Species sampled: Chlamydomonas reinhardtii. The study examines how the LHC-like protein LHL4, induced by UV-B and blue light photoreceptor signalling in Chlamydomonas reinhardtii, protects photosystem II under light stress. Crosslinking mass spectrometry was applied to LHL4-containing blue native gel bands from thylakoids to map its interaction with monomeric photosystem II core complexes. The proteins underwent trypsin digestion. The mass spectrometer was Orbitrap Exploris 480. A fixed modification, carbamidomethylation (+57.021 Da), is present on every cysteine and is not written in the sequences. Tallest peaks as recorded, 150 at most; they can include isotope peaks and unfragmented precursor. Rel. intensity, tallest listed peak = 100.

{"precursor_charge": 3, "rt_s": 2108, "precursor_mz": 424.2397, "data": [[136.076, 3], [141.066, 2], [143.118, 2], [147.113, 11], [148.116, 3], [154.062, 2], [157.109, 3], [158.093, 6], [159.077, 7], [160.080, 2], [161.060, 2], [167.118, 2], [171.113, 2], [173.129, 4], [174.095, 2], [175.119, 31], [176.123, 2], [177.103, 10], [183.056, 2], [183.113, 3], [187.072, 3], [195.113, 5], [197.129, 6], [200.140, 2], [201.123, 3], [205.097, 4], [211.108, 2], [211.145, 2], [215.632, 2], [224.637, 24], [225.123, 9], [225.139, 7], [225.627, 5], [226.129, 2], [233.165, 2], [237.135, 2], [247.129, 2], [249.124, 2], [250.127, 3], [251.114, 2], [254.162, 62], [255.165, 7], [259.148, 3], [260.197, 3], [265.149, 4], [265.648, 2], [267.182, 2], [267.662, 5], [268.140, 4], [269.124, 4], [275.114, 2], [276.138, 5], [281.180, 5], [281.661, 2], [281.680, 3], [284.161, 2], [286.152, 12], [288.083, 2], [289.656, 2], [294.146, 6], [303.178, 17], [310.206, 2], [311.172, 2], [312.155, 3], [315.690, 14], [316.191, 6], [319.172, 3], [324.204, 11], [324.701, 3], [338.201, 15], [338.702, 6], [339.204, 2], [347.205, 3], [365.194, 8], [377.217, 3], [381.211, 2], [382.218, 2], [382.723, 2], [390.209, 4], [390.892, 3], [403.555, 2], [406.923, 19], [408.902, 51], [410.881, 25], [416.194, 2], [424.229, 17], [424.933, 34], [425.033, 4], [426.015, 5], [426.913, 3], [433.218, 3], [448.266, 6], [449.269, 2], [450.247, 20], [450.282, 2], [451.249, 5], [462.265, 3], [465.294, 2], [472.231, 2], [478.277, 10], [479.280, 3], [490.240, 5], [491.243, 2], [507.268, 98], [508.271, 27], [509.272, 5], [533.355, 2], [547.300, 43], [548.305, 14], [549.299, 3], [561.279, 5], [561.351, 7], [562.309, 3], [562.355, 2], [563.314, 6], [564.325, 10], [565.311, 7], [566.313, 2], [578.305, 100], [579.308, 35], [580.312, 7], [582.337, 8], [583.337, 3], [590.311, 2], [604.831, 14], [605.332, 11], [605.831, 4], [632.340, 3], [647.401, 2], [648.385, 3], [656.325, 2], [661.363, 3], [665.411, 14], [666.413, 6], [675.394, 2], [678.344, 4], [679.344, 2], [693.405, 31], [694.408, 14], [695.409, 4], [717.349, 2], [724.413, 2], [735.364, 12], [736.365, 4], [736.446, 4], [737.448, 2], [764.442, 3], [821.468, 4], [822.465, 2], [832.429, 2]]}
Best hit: RPE[-18.0106]LSKAGFQR (85%)
Mods: dehydration on E3
Molecular formula: C56H91N19O15
Monoisotopic mass: 1269.6942 Da
Explained intensity: 59%
Protein match: Saccharopine dehydrogenase NADP binding domain-containing protein (CHLRE_16g666050v5, A8JF72)
Taxon: Chlamydomonas reinhardtii
Stretches of unproven order: R1-P2
Fragment assignments: 175.119 y1, 303.178 y2, 450.247 y3, 507.268 y4, 578.305 y5, 289.656 y5^2+, 254.162 b2, 365.194 b3, 478.277 b4, 565.311 b5, 693.405 b6, 347.205 b6^2+, 764.442 b7, 821.468 b8, 157.109 y1-H2O, 158.093 y1-NH3, 286.152 y2-NH3, 433.218 y3-NH3, 490.240 y4-NH3, 561.279 y5-NH3, 237.135 b2-NH3, 174.095 b3-H2O^2+, 547.300 b5-H2O, 675.394 b6-H2O, 338.201 b6-H2O^2+, 450.282 a4, 665.411 a6, 736.446 a7, 173.129 internal-LS-CO, 177.103 internal-GF-CO, 183.113 internal-LS-H2O, 197.129 internal-E[-18.0106]L-CO, 200.140 internal-KA, 201.123 internal-LS, 205.097 internal-GF, 225.123 internal-E[-18.0106]L, 294.146 internal-E[-18.0106]LS-H2O, 312.155 internal-E[-18.0106]LS, 176.123 y1 13C, 226.129 internal-E[-18.0106]L 13C, 255.165 b2 13C, 338.702 b6-H2O^2+ 13C, 339.204 b6-H2O^2+ 13C2, 451.249 y3 13C, 479.280 b4 13C, 491.243 y4-NH3 13C, 508.271 y4 13C, 509.272 y4 13C2, 548.305 b5-H2O 13C, 566.313 b5 13C, 579.308 y5 13C, 580.312 y5 13C2, 666.413 a6 13C, 694.408 b6 13C, 695.409 b6 13C2, 737.448 a7 13C, 822.465 b8 13C